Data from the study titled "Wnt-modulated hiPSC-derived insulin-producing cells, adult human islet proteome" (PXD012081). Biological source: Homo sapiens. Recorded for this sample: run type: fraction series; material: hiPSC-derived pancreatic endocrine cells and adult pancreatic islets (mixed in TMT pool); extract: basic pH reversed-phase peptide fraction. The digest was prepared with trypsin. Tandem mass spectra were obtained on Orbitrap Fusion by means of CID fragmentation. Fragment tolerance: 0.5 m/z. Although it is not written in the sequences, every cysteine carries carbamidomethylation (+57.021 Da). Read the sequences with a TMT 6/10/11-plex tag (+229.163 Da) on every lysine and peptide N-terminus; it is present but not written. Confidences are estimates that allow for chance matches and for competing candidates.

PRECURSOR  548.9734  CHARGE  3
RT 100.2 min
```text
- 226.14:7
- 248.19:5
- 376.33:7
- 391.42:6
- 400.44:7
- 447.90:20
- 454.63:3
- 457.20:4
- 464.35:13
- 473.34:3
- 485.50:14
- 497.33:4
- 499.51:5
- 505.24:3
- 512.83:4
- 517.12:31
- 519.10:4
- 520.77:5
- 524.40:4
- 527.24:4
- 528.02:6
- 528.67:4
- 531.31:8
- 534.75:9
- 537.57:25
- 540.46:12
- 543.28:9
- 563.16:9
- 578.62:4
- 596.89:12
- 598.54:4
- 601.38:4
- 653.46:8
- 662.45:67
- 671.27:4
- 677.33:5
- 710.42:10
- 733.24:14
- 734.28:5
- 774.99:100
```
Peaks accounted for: [(447.90, "b7-H2O++"), (733.24, "y6"), (485.50, "b8++"), (543.28, "parent-H2O+++"), (563.16, "y4"), (734.28, "y6 iso1"), (499.51, "b3"), (524.40, "y9++"), (598.54, "b4")]
Candidate: VAVVNSLGLNNCR (90%)
PTMs: only the fixed ones
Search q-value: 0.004
From protein: Transcription factor SOX-5 (SOX5, P35711)